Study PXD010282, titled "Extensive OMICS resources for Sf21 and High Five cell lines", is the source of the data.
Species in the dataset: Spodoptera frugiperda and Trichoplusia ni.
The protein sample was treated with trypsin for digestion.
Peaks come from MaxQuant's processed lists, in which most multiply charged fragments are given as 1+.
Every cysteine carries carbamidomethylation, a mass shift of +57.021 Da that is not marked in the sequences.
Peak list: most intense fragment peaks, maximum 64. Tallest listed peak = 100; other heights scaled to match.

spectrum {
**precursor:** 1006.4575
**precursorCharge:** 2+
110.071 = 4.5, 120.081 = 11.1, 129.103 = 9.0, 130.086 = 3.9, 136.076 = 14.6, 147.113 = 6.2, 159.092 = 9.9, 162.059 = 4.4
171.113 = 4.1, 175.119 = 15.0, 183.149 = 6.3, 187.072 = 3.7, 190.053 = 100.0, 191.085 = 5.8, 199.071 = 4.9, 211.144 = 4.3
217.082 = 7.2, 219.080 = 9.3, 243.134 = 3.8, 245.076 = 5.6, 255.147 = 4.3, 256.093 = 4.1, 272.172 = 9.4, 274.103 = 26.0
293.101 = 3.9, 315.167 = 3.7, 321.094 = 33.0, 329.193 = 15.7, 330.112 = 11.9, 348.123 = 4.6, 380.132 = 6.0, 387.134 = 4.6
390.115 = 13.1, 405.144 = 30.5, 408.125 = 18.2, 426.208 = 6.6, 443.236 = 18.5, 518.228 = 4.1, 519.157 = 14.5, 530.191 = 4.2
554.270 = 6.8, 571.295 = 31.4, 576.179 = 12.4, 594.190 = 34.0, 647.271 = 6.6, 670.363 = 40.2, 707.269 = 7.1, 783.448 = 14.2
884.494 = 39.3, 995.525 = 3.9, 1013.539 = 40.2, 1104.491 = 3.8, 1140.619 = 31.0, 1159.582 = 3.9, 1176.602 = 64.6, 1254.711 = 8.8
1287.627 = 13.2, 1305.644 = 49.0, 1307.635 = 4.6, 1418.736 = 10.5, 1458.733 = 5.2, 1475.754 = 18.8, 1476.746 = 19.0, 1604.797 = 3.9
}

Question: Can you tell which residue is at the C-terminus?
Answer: Arginine, symbol R.

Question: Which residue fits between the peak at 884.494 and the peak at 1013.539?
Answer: The gap amounts to 129.045; the matching residue is glutamate (E) at residue mass 129.043.

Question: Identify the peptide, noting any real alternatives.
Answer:
* [Acetyl]-M[Oxidation]MSEGLEYETIVQNGPR 0.95
* [Acetyl]-MM[Oxidation]SEGLEYETIVQNGPR 0.05

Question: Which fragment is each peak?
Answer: 136.08 immonium Y; 162.06 a_1; 171.11 internal GL; 175.12 y_1; 187.07 internal EG; 190.05 b_1; 191.09 internal MS-CO; 199.07 internal SE-H2O; 217.08 internal SE; 219.08 internal MS; 243.13 internal LE; 255.15 y_2-NH3; 256.09 internal SEG-H2O; 272.17 y_2; 274.10 internal SEG; 293.10 a_2; 321.09 b_2; 329.19 y_3; 330.11 internal MSE-H2O; 348.12 internal MSE; 380.13 a_3; 390.12 b_3-H2O; 405.14 internal MSEG; 408.13 b_3; 426.21 y_4-NH3; 443.24 y_4; 519.16 b_4-H2O; 530.19 b_5-CH4SO; 554.27 y_5-NH3; 571.30 y_5; 576.18 b_5-H2O; 594.19 b_5; 670.36 y_6; 707.27 b_6; 783.45 y_7; 884.49 y_8; 995.53 y_9-H2O; 1013.54 y_9; 1159.58 y_10-NH3; 1176.60 y_10; 1287.63 y_11-H2O; 1305.64 y_11; 1418.74 y_12; 1458.73 y_13-NH3; 1475.75 y_13; 1476.75 y_13+i; 1604.80 y_14